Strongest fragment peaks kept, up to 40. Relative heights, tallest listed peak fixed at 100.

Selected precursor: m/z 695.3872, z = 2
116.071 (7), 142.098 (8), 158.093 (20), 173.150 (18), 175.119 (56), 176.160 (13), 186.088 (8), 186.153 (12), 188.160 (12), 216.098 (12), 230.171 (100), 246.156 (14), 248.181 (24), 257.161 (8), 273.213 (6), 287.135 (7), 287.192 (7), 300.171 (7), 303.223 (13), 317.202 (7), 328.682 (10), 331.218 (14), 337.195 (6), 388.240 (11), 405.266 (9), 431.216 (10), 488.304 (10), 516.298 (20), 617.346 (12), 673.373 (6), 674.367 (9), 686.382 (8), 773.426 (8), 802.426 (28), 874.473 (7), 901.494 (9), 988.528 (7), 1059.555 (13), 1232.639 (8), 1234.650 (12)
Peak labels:
175.119 y1+ +R
773.426 y7+
874.473 y8+ +T
1059.555 y10+ +GQ
331.218 b1+ +(tmt)-T
388.240 b2+ +G
516.298 b3+ +Q
617.346 b4+ +T
674.367 b5+ +G
802.426 b6+ +Q
901.494 b7+ +V
988.528 b8+ +S
158.093 y1-NH3+
257.161 y2-NH3+
303.223 a1+
488.304 a3+
686.382 precursor-H2O++
186.088 int GQ
216.098 int SQ
287.135 int GQT
230.171 tag ion
Top candidate: (tmt)-TGQTGQVSQVR, probability 99%
Modified residues: a TMT 6/10/11-plex tag on the N-terminus; Monoisotopic mass: 1388.7575 Da; Bond coverage: 9 of 10; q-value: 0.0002; Protein: 40S ribosomal protein S28 (EMIHUDRAFT_65422, R1EHT6); Protein positions: 82-92; Organism: Emiliania huxleyi; Measured neutral mass: 1388.760 Da

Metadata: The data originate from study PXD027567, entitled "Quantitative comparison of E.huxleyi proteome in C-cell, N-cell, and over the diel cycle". The sample was taken from Emiliania huxleyi. Protease for the digest: trypsin. Acquisition: HCD on Q Exactive HF.